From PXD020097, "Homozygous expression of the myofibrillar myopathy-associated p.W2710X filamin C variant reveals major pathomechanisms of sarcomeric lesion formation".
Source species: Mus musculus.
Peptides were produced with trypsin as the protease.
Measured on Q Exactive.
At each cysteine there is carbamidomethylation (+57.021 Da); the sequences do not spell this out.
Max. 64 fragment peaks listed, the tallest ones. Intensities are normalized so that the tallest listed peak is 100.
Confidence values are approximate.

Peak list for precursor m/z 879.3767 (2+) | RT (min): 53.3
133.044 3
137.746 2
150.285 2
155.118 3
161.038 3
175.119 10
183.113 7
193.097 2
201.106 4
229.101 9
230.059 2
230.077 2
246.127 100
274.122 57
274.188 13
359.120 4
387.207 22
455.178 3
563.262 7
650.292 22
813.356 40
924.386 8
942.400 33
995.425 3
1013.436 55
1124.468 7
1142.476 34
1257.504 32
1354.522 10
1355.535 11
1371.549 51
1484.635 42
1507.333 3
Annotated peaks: y1 +R (175.119), y2 +V (274.188), y4 +CE (563.262), y5 +S (650.292), y6 +Y (813.356), y7 +E (942.400), y8 +A (1013.436), y9 +E (1142.476), y10 +D (1257.504), y11 +N (1371.549), y12 +L (1484.635), b2 +CL (274.122), b3 +L (387.207), b11 (1355.535), y7-H2O (924.386), y8-H2O (995.425), y9-H2O (1124.468), y11-NH3 (1354.522), a1 (133.044), a2 (246.127), ND internal (230.077), NDE internal (359.120)
Proposed peptide: CLLNDEAEYSCEVR (confidence 0.99)
Mods: only the fixed ones
Molecular formula: C71H112N20O28S2
Precursor error: -0.4 ppm
Explained intensity: 94%
Cleavages seen: 12 of 13
Protein: Titin (Ttn, A2ASS6)
Position in protein: 14224-14237
Order taken from the database: C1-L2